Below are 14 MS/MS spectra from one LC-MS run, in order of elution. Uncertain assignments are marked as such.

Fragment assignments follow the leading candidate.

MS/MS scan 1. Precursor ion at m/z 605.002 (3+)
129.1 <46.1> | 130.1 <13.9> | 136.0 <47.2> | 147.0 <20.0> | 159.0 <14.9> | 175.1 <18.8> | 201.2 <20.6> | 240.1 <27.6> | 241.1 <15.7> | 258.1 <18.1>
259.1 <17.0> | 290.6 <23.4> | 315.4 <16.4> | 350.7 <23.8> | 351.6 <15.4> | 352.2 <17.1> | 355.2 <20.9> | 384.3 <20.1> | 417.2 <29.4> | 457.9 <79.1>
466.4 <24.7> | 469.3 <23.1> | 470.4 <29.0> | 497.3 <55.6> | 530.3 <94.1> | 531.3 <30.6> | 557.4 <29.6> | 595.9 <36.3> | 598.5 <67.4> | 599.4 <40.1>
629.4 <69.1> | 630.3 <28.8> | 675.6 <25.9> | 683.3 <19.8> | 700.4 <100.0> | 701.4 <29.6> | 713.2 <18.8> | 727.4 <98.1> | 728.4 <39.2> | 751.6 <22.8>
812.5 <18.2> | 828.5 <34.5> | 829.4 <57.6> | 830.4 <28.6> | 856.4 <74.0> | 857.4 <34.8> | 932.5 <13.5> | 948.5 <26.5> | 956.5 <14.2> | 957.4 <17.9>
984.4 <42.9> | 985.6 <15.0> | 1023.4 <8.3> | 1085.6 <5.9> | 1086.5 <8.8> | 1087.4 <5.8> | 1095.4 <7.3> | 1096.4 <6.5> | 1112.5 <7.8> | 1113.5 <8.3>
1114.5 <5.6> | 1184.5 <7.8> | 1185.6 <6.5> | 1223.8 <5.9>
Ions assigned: y1 (147.0), y3 (417.2), y4 (530.3), y5 (629.4), y5++ (315.4), y6 (700.4), y6++ (350.7), y7 (829.4), y8 (957.4), y9 (1086.5), b2++ (136.0), b3 (384.3), b4 (497.3), b5 (598.5), b6 (727.4), b7 (856.4), b8 (984.4), b9 (1113.5), b9++ (557.4), b10 (1184.5), y6-NH3 (683.3), b9-H2O (1095.4), a4 (469.3), a9 (1085.6), a1 or y1-H2O (129.1), y4 13C (531.3), y5 13C (630.3), y6 13C (701.4), b6 13C (728.4), y7 13C (830.4), b7 13C (857.4), b8 13C (985.6), y9 13C (1087.4), b9 13C (1114.5), b10 13C (1185.6)
Assignment: RLNITEEQQ[Deamidated]AVLNRK, probable; alternatively RLNITEEQ[Deamidated]QAVLNRK, unlikely
Too few site-determining ions to place the modification firmly.

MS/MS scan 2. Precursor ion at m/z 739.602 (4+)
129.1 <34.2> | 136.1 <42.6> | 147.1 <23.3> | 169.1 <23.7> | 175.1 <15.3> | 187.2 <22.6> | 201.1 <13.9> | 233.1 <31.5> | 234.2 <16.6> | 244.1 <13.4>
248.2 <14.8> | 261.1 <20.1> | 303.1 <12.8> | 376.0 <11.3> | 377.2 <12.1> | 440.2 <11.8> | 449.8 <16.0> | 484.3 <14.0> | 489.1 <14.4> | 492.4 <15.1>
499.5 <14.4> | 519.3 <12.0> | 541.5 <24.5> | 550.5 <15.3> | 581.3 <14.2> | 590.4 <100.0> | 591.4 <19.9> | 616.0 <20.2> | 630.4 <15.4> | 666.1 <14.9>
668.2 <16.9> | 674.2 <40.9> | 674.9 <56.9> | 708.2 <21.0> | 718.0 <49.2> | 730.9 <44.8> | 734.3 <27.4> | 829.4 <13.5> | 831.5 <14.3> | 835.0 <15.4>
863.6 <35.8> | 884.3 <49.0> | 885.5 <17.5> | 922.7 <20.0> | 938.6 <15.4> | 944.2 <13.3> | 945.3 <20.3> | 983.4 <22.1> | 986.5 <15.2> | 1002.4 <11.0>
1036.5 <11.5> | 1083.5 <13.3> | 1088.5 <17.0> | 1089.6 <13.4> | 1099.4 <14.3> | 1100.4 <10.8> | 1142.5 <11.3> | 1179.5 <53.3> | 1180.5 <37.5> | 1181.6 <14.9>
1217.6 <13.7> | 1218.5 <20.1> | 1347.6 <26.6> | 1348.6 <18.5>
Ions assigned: no assignments
Assignment: none found

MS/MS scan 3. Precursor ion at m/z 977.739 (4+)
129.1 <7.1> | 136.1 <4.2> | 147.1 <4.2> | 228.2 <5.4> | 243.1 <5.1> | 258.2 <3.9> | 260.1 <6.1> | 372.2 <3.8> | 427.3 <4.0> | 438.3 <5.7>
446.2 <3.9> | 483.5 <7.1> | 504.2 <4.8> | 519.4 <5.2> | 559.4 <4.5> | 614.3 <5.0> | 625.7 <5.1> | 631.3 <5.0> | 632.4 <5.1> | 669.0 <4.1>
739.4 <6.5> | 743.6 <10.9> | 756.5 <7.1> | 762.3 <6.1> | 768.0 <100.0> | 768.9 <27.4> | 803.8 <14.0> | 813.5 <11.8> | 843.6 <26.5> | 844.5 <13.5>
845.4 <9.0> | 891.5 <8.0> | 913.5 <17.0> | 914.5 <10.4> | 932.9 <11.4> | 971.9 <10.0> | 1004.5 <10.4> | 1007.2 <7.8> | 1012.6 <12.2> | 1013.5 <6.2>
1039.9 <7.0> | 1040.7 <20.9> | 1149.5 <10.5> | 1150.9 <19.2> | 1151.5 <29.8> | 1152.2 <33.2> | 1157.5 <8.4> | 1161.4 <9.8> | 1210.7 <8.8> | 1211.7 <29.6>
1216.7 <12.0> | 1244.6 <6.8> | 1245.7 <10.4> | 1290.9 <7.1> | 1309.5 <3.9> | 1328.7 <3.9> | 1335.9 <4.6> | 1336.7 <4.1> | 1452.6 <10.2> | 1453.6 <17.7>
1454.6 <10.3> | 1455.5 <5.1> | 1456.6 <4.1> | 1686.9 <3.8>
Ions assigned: y1 (147.1), y4 (438.3), y8 (913.5), y9 (1012.6), y11 (1210.7), y20++ (1161.4), y21++ (1211.7), y26+++ (1007.2), b2 (260.1), b5 (631.3), b6 (762.3), b10 (1244.6), b20++ (1245.7), b29+++ (1157.5), y1-H2O (129.1), y6-H2O (739.4), y20-H2O++ (1152.2), b2-NH3 (243.1), y25-H2O++ or y25-NH3++ (1452.6), Imm-Y (136.1), y8 13C (914.5), y9 13C (1013.5)
Assignment: MQQENMKPQEQ[Deamidated]LTLEPYERDHAVVVGVYRPPPK, unlikely; alternatively MQQENMKPQEQLTLEPYERDHAVVVGVYRPPPK as its M+1 isotope, unlikely; alternatively MQQENMKPQ[Deamidated]EQLTLEPYERDHAVVVGVYRPPPK, unlikely; alternatively MQQEN[Deamidated]MKPQEQLTLEPYERDHAVVVGVYRPPPK, unlikely

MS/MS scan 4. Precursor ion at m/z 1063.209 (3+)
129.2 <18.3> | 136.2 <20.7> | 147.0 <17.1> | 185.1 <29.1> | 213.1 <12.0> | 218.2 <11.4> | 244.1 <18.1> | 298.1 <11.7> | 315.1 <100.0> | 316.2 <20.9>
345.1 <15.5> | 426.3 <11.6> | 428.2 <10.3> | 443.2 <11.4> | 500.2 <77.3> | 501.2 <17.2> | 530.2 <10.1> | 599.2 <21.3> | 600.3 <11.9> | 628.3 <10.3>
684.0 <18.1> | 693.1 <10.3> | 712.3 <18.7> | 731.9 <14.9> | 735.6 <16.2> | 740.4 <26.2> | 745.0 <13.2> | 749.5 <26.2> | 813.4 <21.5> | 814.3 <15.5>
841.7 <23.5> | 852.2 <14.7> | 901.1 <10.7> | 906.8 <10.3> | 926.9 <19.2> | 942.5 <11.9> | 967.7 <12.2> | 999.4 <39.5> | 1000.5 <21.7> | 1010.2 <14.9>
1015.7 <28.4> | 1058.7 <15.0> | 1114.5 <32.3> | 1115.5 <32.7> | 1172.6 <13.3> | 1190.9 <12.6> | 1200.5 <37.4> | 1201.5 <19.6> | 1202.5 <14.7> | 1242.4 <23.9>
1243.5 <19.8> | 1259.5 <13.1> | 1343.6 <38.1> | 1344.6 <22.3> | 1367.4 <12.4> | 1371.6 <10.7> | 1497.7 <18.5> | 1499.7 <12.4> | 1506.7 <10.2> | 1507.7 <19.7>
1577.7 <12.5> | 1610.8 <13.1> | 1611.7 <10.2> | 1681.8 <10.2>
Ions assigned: y1 (147.0), y2 (218.2), y3 (315.1), y4 (443.2), y5 (500.2), y6 (599.2), y7 (712.3), y8 (813.4), y9 (942.5), y10 (999.4), y11 (1114.5), y13 (1343.6), y14 (1506.7), y15 (1577.7), y24++ (1259.5), b2 (213.1), b11 (1200.5), b13++ (693.1), b14 (1497.7), b14++ (749.5), b15 (1610.8), b16 (1681.8), b16++ (841.7), y3-NH3 (298.1), a2 (185.1), a4 (428.2), Imm-Y (136.2), y5 13C (501.2), y10 13C (1000.5), b11 13C (1201.5), b15 13C (1611.7)
Assignment: VLENAE[Methyl]GDRTTPSIIAYTQDGETLVGQPAK, unlikely; alternatively VLE[Methyl]NAEGDRTTPSIIAYTQDGETLVGQPAK, unlikely; alternatively VLENAEGD[Methyl]RTTPSIIAYTQDGETLVGQPAK, unlikely
Too few site-determining ions to place the modification firmly.

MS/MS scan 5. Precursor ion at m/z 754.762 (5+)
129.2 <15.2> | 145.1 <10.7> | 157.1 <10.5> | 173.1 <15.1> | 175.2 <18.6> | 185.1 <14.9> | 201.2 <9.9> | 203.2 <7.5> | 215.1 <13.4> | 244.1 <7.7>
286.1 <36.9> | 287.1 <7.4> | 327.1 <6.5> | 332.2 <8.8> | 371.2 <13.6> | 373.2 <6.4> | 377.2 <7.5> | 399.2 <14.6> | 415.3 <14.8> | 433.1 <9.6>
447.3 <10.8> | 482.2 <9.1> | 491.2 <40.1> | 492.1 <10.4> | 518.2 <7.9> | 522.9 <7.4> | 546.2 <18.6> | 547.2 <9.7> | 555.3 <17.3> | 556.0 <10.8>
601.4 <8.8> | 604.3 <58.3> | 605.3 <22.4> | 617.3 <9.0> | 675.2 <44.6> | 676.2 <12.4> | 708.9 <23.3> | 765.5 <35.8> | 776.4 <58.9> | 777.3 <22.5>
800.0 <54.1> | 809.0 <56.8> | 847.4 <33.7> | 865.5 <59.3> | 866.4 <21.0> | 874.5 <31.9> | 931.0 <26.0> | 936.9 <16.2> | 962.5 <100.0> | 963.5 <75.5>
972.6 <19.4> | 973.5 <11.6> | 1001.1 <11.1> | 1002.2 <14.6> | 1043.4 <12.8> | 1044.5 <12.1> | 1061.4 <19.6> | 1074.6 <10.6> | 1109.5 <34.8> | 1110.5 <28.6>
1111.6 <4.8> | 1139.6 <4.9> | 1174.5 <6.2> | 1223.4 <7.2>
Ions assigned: y1 (175.2), y3 (377.2), y4 (491.2), y5 (604.3), y6 (675.2), y7 (776.4), y8 (847.4), y19++ (962.5), b2 (203.2), b3 (332.2), b10++ (601.4), b13++ (708.9), b14++ (765.5), b15++ (809.0), b16++ (874.5), b18++ (972.6), b19++ (1001.1), b20++ (1074.6), b27+++ (936.9), y1-H2O (157.1), y20-H2O++ (1002.2), b2-H2O (185.1), y4 13C (492.1), y5 13C (605.3), y6 13C (676.2), y7 13C (777.3)
Assignment: TTESQTHREMASGLSMPVGFKN[Deamidated]GTDGSLATAINAMR as its M+2 isotope, probable

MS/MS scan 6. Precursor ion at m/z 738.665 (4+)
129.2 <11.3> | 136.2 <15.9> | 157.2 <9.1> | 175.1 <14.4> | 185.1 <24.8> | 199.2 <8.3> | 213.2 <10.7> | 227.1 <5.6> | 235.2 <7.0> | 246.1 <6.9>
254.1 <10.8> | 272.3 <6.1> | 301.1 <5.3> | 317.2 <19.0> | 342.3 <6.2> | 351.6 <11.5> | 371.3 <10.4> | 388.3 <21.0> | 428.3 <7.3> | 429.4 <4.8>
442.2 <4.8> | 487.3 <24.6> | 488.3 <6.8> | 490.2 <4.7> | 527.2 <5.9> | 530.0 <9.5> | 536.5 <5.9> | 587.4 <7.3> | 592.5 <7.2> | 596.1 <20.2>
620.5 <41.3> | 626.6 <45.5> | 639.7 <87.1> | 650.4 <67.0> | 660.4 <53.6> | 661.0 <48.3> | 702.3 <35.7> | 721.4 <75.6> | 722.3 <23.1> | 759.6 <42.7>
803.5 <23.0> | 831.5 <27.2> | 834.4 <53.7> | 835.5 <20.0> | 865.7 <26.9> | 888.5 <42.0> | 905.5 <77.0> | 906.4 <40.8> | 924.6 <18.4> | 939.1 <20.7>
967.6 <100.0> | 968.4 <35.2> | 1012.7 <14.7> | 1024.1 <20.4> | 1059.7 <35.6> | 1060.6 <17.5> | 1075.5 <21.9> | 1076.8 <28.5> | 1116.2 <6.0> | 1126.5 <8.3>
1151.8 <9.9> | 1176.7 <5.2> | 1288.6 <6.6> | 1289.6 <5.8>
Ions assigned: no assignments
Assignment: unknown

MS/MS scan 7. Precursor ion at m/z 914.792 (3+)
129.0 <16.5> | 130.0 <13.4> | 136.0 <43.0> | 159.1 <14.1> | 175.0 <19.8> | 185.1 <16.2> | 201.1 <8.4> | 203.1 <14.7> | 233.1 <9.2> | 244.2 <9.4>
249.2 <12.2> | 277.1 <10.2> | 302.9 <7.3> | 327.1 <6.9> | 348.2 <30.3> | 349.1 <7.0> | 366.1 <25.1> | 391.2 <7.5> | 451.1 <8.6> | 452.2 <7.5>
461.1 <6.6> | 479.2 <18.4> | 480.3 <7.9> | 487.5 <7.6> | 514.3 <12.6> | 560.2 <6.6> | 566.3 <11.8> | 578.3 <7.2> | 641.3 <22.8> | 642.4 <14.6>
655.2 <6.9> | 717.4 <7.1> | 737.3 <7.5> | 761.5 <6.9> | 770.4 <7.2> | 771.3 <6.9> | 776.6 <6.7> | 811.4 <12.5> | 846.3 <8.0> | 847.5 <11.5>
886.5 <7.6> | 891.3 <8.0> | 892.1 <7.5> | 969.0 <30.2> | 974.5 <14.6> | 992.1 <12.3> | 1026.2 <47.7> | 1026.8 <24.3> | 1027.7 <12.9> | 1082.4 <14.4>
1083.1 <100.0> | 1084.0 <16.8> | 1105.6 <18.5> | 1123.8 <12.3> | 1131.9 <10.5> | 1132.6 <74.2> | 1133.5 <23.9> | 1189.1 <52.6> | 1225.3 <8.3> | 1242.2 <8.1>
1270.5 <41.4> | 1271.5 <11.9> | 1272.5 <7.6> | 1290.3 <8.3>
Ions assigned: y5 (641.3), y6 (770.4), y8 (974.5), y9 (1105.6), y13++ (811.4), y16++ (969.0), y17++ (1026.2), y18++ (1083.1), y19++ (1132.6), y20++ (1189.1), y21++ (1270.5), y21+++ (847.5), b2 (203.1), b3 (366.1), b4 (479.2), b5 (578.3), y1-H2O (129.0), b2-H2O (185.1), b3-H2O (348.2), b4-H2O (461.1), b5-H2O (560.2), a2 (175.0), Imm-Y (136.0), b4 13C (480.3)
Assignment: TTYLVLDEADR[Deamidated]MLDMGFEPQIRK, possible

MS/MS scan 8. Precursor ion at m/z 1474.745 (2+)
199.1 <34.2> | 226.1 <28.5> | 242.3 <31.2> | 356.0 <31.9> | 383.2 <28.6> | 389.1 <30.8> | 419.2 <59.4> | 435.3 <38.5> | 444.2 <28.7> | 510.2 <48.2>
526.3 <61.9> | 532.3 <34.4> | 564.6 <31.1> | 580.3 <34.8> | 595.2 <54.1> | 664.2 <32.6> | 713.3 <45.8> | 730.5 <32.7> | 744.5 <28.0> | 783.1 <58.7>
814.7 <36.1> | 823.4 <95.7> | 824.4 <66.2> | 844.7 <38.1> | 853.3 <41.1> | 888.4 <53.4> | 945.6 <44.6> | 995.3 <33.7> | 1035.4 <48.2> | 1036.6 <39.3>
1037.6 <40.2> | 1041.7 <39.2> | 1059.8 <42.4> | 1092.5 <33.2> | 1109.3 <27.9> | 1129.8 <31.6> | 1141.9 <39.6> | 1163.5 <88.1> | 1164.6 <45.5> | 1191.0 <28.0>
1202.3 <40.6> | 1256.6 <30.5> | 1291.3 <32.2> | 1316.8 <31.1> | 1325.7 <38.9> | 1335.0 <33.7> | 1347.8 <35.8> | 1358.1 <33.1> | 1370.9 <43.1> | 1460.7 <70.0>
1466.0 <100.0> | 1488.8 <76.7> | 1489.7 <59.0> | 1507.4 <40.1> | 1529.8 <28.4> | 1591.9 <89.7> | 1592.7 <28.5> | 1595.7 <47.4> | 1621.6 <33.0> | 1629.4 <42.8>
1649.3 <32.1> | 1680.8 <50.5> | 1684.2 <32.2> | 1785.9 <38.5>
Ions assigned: y4 (419.2), y5 (532.3), y7 (744.5), y9 (888.4), y10 (945.6), y15 (1488.8), y18 (1785.9), b5 (595.2), b7 (823.4), b9 (1035.4), b10 (1163.5), b13 (1460.7), a14 (1529.8), parent-H2O++ (1466.0), b9 13C (1036.6), b10 13C (1164.6), y15 13C (1489.7)
Assignment: KFFGDDLPDQPAQ[Deamidated]PFEGLGSGVIINASK, likely; alternatively KFFGDDLPDQPAQPFEGLGSGVIINASK as its M+1 isotope, unlikely
The extra dalton could be deamidation or an isotope peak.

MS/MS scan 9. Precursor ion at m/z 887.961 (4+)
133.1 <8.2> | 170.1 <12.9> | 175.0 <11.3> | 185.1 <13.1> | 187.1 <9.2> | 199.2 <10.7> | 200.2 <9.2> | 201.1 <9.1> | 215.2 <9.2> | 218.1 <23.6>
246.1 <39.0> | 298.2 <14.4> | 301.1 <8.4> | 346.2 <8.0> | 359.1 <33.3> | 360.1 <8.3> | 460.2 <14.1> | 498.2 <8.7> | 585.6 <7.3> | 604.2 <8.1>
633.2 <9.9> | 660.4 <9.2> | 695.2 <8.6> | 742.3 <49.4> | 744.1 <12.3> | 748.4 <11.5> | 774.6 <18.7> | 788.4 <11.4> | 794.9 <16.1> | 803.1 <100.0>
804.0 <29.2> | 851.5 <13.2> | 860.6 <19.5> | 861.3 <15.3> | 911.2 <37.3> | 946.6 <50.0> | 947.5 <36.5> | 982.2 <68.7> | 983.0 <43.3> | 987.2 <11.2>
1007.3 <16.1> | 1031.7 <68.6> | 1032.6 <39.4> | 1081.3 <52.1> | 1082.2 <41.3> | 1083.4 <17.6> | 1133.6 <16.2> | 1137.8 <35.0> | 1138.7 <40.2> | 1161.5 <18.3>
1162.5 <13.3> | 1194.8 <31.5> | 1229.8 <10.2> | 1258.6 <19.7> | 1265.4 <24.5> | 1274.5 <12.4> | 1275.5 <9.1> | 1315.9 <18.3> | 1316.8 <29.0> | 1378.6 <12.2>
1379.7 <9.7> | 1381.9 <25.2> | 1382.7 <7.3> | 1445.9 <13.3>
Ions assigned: y1 (175.0), y11++ (660.4), y13++ (774.6), y14++ (803.1), y15++ (860.6), y16++ (911.2), y17++ (946.6), y18++ (982.2), y19++ (1031.7), y20++ (1081.3), y21++ (1137.8), y23++ (1229.8), y24++ (1258.6), y25++ (1315.9), b2 (246.1), b3 (359.1), b4 (460.2), b12 (1161.5), b13 (1274.5), y2-NH3 (215.2), a2 (218.1), a12 (1133.6), b3 13C (360.1), b12 13C (1162.5), b13 13C (1275.5)
Assignment: NMITGAAQMDGAILVVAATDGPMPQTREHILLGR as its M+1 isotope, probable

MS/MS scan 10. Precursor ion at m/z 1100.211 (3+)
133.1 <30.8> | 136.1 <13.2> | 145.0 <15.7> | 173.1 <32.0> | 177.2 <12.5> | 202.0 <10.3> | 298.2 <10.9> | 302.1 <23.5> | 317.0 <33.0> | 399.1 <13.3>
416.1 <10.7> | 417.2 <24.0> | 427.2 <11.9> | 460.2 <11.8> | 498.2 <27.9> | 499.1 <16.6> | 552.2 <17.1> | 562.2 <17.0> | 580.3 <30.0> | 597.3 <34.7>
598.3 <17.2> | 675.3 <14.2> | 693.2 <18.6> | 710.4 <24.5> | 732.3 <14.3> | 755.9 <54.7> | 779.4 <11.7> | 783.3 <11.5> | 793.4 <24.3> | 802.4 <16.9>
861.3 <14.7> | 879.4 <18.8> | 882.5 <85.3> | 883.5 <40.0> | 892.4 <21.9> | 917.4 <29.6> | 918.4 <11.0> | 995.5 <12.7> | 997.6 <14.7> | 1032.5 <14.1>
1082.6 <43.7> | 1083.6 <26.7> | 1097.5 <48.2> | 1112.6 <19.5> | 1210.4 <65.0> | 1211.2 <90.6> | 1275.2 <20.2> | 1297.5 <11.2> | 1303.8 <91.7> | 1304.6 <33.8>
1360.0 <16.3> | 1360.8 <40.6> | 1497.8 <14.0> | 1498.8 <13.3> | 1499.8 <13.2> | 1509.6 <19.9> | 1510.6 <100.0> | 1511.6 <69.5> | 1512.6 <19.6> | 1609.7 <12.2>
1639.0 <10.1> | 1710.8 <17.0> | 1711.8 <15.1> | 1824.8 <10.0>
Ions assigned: y7 (802.4), y8 (917.4), y9 (1032.5), y13 (1510.6), y13++ (755.9), y14 (1609.7), y15 (1710.8), y18++ (997.6), y20++ (1112.6), y22++ (1210.4), y23++ (1275.2), y24++ (1303.8), b2 (173.1), b4 (417.2), b5 (580.3), b6 (693.2), b8 (879.4), b4-H2O (399.1), b5-H2O (562.2), b6-H2O (675.3), b7-H2O (732.3), b8-H2O (861.3), a2 (145.0), a5 (552.2), Imm-Y (136.1), y8 13C (918.4), y13 13C (1511.6), y15 13C (1711.8)
Assignment: TAEDYLGEPVTEAVITVPAYFN[Deamidated]DAQRQATK, probable

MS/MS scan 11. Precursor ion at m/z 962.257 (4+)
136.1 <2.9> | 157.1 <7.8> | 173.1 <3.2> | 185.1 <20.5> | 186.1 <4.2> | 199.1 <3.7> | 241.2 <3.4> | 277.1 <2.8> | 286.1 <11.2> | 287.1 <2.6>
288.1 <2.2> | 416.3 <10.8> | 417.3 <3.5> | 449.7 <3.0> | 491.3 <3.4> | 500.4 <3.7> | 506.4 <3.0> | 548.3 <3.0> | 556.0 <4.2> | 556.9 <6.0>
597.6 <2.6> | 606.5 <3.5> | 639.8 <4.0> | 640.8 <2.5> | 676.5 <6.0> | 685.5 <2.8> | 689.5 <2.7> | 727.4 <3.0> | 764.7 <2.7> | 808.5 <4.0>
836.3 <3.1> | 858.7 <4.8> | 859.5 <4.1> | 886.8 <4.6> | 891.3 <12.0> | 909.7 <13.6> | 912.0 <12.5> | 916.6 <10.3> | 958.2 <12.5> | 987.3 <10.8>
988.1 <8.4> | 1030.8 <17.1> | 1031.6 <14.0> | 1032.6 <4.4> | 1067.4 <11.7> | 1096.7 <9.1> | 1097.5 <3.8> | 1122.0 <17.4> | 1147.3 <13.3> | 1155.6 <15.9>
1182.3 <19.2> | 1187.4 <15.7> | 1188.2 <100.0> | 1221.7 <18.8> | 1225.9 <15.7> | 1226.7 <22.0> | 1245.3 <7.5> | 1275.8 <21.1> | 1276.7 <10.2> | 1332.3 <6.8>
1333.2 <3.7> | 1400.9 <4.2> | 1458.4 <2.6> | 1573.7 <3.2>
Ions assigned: y3 (416.3), y10++ (556.9), y14++ (808.5), y16++ (909.7), y18++ (987.3), y19++ (1030.8), y20++ (1096.7), y21++ (1147.3), y23++ (1225.9), y24++ (1275.8), y25++ (1332.3), y26++ (1400.9), y30+++ (1067.4), y31+++ (1122.0), y34+++ (1221.7), b2 (185.1), b3 (286.1), a2 (157.1), a11 or y32+++ (1155.6), Imm-Y (136.1), y3 13C (417.3)
Assignment: LATPTYGDLNHLVSATMSGVTTSLRFPGQLN[Deamidated]ADLRK, possible; alternatively LATPTYGDLNHLVSATMSGVTTSLRFPGQ[Deamidated]LNADLRK, unlikely
Too few site-determining ions to place the modification firmly.

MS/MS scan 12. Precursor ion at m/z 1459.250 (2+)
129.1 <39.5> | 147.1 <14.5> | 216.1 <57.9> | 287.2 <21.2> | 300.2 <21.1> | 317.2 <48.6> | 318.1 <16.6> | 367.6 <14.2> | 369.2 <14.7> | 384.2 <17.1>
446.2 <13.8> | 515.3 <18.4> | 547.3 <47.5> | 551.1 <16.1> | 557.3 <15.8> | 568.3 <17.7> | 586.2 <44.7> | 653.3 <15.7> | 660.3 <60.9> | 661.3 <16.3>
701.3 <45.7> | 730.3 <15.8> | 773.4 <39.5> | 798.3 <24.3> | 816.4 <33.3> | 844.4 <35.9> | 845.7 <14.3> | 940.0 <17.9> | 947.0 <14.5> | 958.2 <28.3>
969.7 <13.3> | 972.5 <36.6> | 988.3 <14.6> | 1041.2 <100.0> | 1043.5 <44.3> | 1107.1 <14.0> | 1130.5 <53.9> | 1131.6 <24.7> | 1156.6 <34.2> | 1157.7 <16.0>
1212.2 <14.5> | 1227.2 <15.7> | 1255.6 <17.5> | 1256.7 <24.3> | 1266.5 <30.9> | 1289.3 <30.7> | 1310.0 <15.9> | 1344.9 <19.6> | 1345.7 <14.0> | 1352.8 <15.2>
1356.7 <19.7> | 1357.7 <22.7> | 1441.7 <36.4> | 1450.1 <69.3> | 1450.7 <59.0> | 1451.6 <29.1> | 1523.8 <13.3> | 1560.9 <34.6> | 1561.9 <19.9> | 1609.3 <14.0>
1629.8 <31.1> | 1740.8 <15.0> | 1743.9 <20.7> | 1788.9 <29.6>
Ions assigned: y1 (147.1), y3 (317.2), y4 (446.2), y5 (547.3), y6 (660.3), y7 (773.4), y8 (844.4), y9 (972.5), y10 (1043.5), y11 (1156.6), y12 (1255.6), y13 (1356.7), y16 (1629.8), y26++ (1266.5), b5 (515.3), b6 (586.2), b7 (701.3), b8 (816.4), b10 (958.2), b12 (1130.5), y1-H2O (129.1), b4-H2O (369.2), b6-H2O (568.3), b8-H2O (798.3), b3 or y3-NH3 (300.2), parent-H2O++ (1450.1), y6 13C (661.3), b12 13C (1131.6), y11 13C (1157.7)
Assignment: EVASKAN[Deamidated]DAAGDGTTTATVLAQAIITEGLK, confident

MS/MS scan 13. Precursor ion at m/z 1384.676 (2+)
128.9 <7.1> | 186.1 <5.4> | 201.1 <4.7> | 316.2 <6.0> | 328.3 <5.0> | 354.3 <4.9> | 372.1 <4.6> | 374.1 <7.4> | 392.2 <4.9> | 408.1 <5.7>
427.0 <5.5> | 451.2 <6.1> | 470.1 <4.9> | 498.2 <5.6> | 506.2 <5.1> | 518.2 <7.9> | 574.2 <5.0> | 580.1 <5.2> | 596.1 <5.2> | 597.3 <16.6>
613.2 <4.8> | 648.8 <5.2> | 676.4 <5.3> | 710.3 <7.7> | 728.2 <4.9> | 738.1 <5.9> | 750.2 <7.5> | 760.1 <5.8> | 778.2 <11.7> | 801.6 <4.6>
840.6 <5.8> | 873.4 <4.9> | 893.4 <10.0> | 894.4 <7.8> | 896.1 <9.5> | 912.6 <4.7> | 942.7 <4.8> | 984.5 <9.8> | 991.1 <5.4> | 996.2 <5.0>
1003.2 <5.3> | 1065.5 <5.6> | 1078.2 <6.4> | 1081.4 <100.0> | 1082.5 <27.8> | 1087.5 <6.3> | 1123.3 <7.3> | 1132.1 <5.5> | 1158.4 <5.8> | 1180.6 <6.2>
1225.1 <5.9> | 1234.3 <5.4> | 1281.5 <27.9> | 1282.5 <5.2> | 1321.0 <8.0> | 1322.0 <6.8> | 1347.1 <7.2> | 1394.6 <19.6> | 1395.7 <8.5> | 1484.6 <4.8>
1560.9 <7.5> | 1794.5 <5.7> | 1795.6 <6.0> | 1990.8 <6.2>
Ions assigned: y3 (374.1), y8 (984.5), y9 (1081.4), y10 (1180.6), y11 (1281.5), y12 (1394.6), b2 (201.1), b7 (778.2), b5-H2O (574.2), b7-H2O (760.1), a4 (451.2), y9 13C (1082.5), y11 13C (1282.5), y12 13C (1395.7)
Assignment: AEDYLGEPVTEAVITVPAYFNDAQR, confident

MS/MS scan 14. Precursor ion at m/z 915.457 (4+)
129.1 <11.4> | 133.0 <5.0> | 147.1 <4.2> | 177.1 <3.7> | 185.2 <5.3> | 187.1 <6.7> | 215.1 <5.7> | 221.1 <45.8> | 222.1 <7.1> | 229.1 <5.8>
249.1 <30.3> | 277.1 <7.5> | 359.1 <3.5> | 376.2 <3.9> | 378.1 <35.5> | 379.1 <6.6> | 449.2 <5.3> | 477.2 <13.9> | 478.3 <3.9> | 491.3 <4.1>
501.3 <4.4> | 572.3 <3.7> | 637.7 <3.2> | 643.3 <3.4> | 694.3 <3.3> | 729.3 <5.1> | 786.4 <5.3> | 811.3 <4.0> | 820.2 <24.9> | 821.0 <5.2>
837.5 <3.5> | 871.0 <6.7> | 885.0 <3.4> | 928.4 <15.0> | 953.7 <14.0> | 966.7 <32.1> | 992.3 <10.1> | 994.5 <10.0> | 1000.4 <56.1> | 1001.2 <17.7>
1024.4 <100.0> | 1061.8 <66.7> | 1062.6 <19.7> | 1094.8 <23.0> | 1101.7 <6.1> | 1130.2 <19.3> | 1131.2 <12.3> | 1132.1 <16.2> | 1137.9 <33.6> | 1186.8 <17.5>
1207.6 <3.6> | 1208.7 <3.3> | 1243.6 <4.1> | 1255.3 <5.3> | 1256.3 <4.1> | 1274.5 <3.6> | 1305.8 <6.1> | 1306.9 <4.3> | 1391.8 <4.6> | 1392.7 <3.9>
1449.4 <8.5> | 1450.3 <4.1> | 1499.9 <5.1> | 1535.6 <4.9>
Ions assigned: y1 (147.1), y13++ (820.2), y18++ (1101.7), y19++ (1130.2), y21++ (1255.3), y22++ (1305.8), y24++ (1391.8), y24+++ (928.4), y25++ (1449.4), y25+++ (966.7), y26++ (1499.9), y26+++ (1000.4), y28+++ (1061.8), y29+++ (1094.8), y30+++ (1137.9), b2 (249.1), b3 (378.1), b4 (477.2), b18++ (953.7), y1-H2O (129.1), b5-H2O (572.3), b6-H2O (643.3), a2 (221.1), y20++ or y31+++ (1186.8), b3 13C (379.1), b4 13C (478.3)
Assignment: TFEVLATN[Deamidated]GDTHLGGEDFDSRLINYLVEEFKK, likely; alternatively TFEVLATNGDTHLGGEDFDSRLINYLVEEFKK as its M+1 isotope, unlikely
The extra dalton could be deamidation or an isotope peak.

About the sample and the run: Digestion enzyme: trypsin. The spectra come from Orbitrap Fusion, and fragmentation was by HCD. Fragment tolerance: 0.5 m/z.